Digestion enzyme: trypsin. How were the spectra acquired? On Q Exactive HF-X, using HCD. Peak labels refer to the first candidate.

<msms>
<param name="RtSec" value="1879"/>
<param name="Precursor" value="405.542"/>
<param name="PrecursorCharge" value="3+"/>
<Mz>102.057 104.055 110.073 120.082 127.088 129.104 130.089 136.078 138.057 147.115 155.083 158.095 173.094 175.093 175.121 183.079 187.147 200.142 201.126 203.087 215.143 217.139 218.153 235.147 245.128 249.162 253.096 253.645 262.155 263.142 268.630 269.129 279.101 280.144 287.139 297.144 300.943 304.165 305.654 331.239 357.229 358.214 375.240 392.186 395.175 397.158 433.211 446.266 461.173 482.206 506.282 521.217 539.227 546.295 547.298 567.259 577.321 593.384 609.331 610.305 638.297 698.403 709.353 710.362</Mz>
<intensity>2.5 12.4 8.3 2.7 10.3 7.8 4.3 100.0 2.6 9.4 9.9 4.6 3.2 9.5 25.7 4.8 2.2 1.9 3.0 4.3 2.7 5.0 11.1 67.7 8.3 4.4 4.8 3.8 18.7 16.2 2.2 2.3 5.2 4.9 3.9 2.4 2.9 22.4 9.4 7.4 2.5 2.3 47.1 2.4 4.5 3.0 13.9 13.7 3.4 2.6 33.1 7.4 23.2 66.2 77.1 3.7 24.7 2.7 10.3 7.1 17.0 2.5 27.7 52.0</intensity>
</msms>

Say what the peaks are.
104.055 imm M; 110.073 imm H; 158.095 y1-NH3; 175.121 y1; 245.128 y2-NH3; 253.645 y4 2+; 262.155 y2; 280.144 b3; 357.229 y3-H2O; 358.214 y3-NH3; 375.240 y3; 395.175 b4; 482.206 b5; 506.282 y4; 521.217 b6-H2O; 539.227 b6; 577.321 y5; 610.305 a7; 638.297 b7

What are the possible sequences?
AAHDSGVAMISR (confidence 99%)

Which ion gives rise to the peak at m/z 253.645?
m/z 253.645 represents y4 2+, namely the last 4 residues (MISR), charge 2+.

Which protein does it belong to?
DNA-directed RNA polymerase subunit beta (rpoB, A0AB35G0Y6, Leuconostoc gelidum), residues 672 to 683; number of other genes with the same peptide: 1.

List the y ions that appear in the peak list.
y1, y2, y3, y4 and y5.